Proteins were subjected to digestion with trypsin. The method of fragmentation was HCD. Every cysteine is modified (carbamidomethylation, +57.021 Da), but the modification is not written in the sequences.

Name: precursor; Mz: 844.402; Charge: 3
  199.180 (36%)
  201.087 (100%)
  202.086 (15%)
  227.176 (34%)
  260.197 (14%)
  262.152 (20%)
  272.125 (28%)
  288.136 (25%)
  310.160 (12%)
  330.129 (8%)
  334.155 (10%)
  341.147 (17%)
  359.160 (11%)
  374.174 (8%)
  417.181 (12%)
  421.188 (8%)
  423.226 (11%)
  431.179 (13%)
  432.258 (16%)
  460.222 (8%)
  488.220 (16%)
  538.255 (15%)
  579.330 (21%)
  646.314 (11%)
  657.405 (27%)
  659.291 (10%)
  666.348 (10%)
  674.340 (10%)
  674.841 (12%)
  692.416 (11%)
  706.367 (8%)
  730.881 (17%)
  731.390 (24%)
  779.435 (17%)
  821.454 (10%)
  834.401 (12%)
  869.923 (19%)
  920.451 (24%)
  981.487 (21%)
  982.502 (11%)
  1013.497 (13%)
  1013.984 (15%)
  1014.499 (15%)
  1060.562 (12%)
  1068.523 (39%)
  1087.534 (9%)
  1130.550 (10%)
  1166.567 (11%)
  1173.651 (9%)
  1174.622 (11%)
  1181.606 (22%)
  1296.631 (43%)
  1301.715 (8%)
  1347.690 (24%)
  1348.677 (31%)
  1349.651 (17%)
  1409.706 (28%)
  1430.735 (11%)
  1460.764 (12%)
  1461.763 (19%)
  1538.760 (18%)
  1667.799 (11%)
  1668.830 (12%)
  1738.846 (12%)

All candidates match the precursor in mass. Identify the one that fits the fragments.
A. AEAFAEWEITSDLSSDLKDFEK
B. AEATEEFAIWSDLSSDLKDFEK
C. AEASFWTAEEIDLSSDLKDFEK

C - AEASFWTAEEIDLSSDLKDFEK.

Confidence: 99%
Fragment matches: 423.226: y(3) | 538.255: y(4) | 666.348: y(5) | 779.435: y(6) | 981.487: y(8) | 1068.523: y(9) | 1181.606: y(10) | 1296.631: y(11) | 1409.706: y(12) | 1538.760: y(13) | 1667.799: y(14) | 834.401: y(14)²⁺ | 1738.846: y(15) | 869.923: y(15)²⁺ | 920.451: y(16)²⁺ | 1013.497: y(17)²⁺ | 1130.550: y(19)²⁺ | 201.087: b(2) | 272.125: b(3) | 359.160: b(4) | 341.147: b(4)-H2O | 488.220: b(5)-H2O | 288.136: int. WT | 330.129: int. AEE | 334.155: int. FW | 421.188: int. SFW | 431.179: int. TAEE